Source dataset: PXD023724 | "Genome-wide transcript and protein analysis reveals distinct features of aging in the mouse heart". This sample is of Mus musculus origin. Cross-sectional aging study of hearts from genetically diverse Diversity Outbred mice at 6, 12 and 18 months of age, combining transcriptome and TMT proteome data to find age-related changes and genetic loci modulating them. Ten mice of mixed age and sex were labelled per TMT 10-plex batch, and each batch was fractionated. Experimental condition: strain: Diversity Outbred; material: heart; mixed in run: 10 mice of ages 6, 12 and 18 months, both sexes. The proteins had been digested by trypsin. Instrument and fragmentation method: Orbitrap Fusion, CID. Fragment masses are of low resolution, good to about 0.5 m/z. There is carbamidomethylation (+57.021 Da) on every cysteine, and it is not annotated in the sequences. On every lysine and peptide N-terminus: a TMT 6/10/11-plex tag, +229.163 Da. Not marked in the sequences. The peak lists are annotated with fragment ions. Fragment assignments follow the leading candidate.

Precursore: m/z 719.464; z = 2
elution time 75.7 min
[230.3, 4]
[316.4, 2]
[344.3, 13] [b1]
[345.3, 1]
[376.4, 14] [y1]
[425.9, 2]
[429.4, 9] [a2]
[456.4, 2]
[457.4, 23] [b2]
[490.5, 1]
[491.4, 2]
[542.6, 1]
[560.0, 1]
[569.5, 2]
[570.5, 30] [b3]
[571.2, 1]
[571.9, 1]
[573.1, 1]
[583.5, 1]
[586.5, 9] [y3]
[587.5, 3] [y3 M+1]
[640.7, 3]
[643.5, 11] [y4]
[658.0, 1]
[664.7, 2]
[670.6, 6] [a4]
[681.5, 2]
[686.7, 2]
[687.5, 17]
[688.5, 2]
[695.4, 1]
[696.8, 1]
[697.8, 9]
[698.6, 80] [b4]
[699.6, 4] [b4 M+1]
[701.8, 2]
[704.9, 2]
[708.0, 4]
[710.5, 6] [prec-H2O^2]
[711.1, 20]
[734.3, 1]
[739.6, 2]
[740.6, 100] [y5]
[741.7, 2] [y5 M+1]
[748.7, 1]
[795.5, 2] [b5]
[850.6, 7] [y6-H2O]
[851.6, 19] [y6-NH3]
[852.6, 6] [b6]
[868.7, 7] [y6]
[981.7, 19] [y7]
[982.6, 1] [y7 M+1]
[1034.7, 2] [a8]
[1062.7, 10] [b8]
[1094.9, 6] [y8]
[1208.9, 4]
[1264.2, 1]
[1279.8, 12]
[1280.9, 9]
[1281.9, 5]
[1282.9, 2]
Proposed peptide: NIIQPGPIK
Est. probability: 99%
Could also be: none
Formula: C61[13C]8H118N14[15N]2O16 | Intensity explained: 76% | Cleavages seen: 7 of 8 | Protein: 2,4-dienoyl-CoA reductase [(3E)-enoyl-CoA-producing], mitochondrial (Decr1, Q9CQ62) | Protein's organism: Mus musculus | Observed mass: 1436.913 Da